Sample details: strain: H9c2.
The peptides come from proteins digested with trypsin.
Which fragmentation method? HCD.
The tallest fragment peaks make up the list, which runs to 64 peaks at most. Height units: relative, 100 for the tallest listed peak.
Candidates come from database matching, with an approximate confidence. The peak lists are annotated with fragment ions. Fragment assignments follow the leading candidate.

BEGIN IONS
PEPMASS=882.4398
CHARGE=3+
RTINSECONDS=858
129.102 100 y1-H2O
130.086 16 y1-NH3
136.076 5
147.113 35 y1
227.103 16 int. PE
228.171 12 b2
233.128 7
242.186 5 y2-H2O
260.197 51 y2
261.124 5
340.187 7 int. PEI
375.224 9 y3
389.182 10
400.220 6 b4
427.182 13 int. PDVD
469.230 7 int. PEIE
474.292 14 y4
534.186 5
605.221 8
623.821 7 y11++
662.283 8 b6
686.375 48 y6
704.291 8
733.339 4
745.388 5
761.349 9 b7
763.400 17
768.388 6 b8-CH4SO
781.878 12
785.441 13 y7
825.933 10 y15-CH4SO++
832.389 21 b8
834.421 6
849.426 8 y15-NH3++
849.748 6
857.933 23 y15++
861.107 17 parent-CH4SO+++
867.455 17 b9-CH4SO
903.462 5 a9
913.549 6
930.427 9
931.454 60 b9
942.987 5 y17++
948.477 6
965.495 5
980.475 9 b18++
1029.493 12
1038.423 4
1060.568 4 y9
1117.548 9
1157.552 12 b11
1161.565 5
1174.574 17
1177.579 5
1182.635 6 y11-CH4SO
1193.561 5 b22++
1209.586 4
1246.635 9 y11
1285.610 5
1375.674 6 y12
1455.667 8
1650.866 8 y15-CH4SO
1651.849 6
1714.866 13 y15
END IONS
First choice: VKGDM[Oxidation]DVAVPEIEGEM[Oxidation]KVPDVDIK, 99%
Modifications: oxidation on M5 and oxidation on M16
Theoretical neutral mass: 2644.2976 Da
Precursor mass error: -0.0 ppm
Bonds covered: 16 of 23
Order taken from the database: V1-K2, G3-D4, M5-D6, P10-E11, G14-E15, M16-K17, P19-D20